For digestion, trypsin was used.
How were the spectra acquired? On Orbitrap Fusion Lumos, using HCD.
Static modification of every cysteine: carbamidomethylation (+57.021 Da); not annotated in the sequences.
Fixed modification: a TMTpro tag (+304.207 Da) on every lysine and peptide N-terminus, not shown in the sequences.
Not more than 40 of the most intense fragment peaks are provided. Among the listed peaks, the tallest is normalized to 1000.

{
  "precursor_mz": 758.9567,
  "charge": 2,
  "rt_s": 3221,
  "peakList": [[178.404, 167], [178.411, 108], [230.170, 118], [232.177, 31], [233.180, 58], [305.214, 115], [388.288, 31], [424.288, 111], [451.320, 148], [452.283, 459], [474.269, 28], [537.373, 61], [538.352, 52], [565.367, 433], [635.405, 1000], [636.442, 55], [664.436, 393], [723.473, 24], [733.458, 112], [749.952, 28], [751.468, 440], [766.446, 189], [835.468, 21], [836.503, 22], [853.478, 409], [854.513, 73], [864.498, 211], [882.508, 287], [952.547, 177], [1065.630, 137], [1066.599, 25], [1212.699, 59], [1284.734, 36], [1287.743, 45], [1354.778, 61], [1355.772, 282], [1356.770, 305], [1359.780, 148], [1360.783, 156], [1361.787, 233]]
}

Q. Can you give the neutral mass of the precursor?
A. 1515.899 Da, where the mass equals 2 times (m/z − 1.00728).

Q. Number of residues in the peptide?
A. 8 residues in total.

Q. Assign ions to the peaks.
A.
  451.320 y1 +K
  538.352 y2 +S
  635.405 y3 +P
  766.446 y4 +M
  853.478 y5 +S
  952.547 y6 +V
  1065.630 y7 +L
  452.283 b1 +F
  565.367 b2 +L
  664.436 b3 +V
  751.468 b4 +S
  882.508 b5 +M
  1066.599 b7 +PS
  835.468 y5-H2O
  733.458 b4-H2O
  864.498 b5-H2O
  424.288 a1
  537.373 a2
  636.442 a3
  723.473 a4
  854.513 a5
  749.952 precursor-H2O²⁺
  305.214 cleaved tag

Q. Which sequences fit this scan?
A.
1. FLVSMPSK: very high, 99%

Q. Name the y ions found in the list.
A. y1, y2, y3, y4, y5, y6 and y7.